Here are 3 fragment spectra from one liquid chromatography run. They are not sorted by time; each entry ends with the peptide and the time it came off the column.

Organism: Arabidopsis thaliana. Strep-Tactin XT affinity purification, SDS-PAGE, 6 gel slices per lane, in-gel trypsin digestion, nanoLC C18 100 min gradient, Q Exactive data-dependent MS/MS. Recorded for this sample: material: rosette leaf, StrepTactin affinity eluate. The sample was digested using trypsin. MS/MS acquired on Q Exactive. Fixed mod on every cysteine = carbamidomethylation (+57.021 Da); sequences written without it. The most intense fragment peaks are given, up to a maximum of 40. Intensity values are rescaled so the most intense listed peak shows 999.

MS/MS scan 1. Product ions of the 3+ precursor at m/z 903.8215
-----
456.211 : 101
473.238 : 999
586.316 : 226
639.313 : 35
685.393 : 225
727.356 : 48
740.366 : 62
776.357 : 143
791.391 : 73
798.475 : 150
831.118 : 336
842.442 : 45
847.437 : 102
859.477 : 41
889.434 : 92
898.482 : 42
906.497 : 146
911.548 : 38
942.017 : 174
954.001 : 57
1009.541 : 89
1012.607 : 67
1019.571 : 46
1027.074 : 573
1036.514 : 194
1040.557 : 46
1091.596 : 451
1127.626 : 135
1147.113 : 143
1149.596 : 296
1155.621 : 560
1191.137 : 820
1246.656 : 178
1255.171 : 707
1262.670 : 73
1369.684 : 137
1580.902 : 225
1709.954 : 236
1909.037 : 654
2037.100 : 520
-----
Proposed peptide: TVQAQEGLASLRDNVDTLIVIPNDK
Probability correct: 0.99
Annotation: 456.21: y4-NH3, 473.24: y4, 586.32: y5, 639.31: b6-H2O, 685.39: y6, 798.48: y7, 906.50: y16^2, 911.55: y8, 942.02: y17^2, 1012.61: y9, 1027.07: y19^2, 1091.60: y20^2, 1127.63: y10, 1147.11: y21-NH3^2, 1155.62: y21^2, 1191.14: y22^2, 1246.66: y23-NH3^2, 1255.17: y23^2
RT: 38.8 min

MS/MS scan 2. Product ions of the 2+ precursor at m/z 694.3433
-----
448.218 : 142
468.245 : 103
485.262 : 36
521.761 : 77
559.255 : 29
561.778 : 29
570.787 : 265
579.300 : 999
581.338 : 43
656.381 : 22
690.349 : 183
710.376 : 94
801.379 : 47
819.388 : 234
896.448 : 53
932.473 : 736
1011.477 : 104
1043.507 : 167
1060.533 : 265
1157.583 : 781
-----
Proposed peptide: TEPQLELEWDK
Probability correct: 0.99
Annotation: 448.22: y3, 468.25: int(EPQL), 485.26: int(LELE), 521.76: y8-H2O^2, 559.26: y4-H2O, 570.79: y9-NH3^2, 579.30: y9^2, 690.35: y5, 710.38: int(PQLELE), 801.38: y6-H2O, 819.39: y6, 932.47: y7, 1043.51: y8-NH3, 1060.53: y8, 1157.58: y9
RT: 32.0 min

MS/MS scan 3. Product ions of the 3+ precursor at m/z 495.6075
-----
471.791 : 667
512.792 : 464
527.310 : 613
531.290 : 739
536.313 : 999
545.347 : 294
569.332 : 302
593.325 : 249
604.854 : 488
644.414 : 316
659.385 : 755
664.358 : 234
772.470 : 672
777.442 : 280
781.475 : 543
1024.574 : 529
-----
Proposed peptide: FEALGWHVIWVK
Probability correct: 0.99
Annotation: 512.79: y8^2, 545.35: y4, 569.33: y9^2, 604.85: y10^2, 644.41: y5, 781.48: y6, 1024.57: y8
RT: 38.2 min